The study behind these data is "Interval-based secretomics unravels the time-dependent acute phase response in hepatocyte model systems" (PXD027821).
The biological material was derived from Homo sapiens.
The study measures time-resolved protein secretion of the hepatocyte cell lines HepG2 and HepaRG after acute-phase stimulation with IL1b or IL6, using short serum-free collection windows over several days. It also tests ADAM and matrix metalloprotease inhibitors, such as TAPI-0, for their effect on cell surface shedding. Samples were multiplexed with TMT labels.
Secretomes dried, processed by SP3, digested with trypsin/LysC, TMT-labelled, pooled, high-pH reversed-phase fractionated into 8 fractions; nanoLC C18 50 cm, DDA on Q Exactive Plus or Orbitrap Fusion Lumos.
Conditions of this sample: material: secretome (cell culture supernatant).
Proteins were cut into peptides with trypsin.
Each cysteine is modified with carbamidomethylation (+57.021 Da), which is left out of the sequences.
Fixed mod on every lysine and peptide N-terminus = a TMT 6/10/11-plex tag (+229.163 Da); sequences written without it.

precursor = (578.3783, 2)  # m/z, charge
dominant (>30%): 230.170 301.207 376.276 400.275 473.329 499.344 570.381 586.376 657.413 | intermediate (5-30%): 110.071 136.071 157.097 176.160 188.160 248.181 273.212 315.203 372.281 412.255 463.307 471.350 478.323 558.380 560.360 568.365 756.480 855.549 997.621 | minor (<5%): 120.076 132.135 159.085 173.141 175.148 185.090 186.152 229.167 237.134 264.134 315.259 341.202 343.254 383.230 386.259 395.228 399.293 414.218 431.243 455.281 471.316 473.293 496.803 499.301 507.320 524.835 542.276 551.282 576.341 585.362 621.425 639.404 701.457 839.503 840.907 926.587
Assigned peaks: 376.276 y1; 473.329 y2; 570.381 y3; 657.413 y4; 756.480 y5; 855.549 y6; 301.207 b1; 400.275 b2; 499.344 b3; 586.376 b4; 639.404 y4-H2O; 568.365 b4-H2O; 273.212 a1; 372.281 a2; 471.350 a3; 558.380 a4; 157.097 int(SP-CO); 185.090 int(SP); 383.230 int(VVSP); 230.170 cleaved tag
Best match: AVVSPPK, 0.99
Elemental formula: C48[13C]8H96N10[15N]2O13; Calculated monoisotopic mass: 1154.7429 Da; Error: -0.7 ppm; Intensity explained: 75%; Bonds covered: 6 of 6; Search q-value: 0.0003; Residues the ladder does not order: none